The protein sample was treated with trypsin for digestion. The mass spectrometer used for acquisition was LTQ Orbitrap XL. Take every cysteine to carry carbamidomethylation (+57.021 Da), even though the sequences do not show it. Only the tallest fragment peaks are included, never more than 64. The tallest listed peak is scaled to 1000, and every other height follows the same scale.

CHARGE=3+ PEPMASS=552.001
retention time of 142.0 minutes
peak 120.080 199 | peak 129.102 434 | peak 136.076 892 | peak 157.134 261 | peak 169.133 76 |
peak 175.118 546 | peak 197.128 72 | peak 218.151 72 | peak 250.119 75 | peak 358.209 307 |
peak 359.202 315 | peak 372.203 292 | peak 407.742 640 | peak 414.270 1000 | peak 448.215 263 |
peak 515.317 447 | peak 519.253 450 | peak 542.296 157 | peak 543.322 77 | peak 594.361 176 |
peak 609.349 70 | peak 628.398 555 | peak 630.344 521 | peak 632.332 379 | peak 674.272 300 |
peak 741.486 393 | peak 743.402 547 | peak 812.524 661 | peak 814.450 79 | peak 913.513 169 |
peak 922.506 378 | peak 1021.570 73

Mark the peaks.
218.151: y2 +AK
414.270: y4 +PV
515.317: y5 +T
628.398: y6 +L
741.486: y7 +L
812.524: y8 +A
743.402: b6
372.203: b6++
913.513: b8 +VA
129.102: y1-H2O

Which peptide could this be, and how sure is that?
KRSEELVALLTPVAK (secure, 99%)
Further peaks fit a co-eluting peptide: AVRPGQIAEVLAASDR/3 at m/z 551.64, with y1 175.118, y4 448.215, y5 519.253, b6 609.349, y6 632.332, b9 922.506, b10 1021.570